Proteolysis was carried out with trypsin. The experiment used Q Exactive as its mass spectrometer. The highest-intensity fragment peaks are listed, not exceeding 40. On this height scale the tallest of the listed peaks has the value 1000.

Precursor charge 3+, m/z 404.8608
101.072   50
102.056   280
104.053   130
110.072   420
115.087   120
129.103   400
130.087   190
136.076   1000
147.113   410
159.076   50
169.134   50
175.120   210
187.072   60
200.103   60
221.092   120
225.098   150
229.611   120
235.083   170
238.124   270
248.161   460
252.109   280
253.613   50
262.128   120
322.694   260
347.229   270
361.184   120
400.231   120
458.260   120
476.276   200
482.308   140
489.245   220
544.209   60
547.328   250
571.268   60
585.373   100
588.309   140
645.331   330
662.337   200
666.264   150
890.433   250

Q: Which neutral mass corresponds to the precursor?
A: (m/z − 1.00728) × 3 = 1211.561 Da.

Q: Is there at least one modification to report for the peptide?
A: Nope.

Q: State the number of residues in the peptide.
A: It contains 11 residues.

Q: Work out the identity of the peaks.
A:
m/z 147.113: y1
m/z 248.161: y2
m/z 347.229: y3
m/z 476.276: y4
m/z 662.337: y6
m/z 890.433: y8
m/z 571.268: y10^2
m/z 666.264: b6
m/z 129.103: y1-18
m/z 130.087: y1-17
m/z 458.260: y4-18
m/z 544.209: PMDAE internal
m/z 102.056: immonium E
m/z 104.053: immonium M
m/z 110.072: immonium H

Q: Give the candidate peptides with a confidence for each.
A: ANHPMDAEVTK - confident

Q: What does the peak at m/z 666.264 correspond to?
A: Ion b6 is the peak at m/z 666.264: the first 6 residues (ANHPMD), charge 1+.

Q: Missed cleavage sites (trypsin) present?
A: None were missed.

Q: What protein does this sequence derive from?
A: AP-2 complex subunit alpha-1 (Ap2a1, P17426), residues 895 to 905.